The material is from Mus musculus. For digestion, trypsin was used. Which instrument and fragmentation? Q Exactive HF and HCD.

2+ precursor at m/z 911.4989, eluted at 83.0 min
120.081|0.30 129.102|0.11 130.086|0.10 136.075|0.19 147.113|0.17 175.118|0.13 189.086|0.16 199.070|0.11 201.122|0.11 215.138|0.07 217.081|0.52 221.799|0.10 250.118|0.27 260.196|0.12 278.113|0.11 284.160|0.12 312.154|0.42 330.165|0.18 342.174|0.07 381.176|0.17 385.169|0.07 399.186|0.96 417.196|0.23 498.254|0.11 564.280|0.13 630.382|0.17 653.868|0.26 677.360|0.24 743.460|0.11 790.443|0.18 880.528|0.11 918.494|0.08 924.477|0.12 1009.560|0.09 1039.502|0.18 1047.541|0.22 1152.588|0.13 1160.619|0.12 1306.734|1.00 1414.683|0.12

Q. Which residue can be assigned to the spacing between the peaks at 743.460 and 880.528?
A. Gap 137.068: histidine (H), residue mass 137.059.

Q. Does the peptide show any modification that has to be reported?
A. None to report.

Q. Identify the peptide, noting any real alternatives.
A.
1) DTLSVPTVEHIIQELK, 0.99

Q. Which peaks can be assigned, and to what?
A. 147.113 (y1 +K); 260.196 (y2 +L); 630.382 (y5 +IQE); 743.460 (y6 +I); 880.528 (y7 +H); 1009.560 (y8 +E); 1306.734 (y11 +PTV); 653.868 (y11++); 217.081 (b2 +DT); 330.165 (b3 +L); 417.196 (b4 +S); 129.102 (y1-H2O); 130.086 (y1-NH3); 199.070 (b2-H2O); 312.154 (b3-H2O); 399.186 (b4-H2O); 498.254 (b5-H2O); 924.477 (b9-H2O); 189.086 (a2); 201.122 (int LS); 215.138 (int TL); 284.160 (int SVP); 677.360 (int PTVEHI)

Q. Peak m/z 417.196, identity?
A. You are looking at b4 at m/z 417.196, which corresponds to the first 4 residues (DTLS), charge 1+.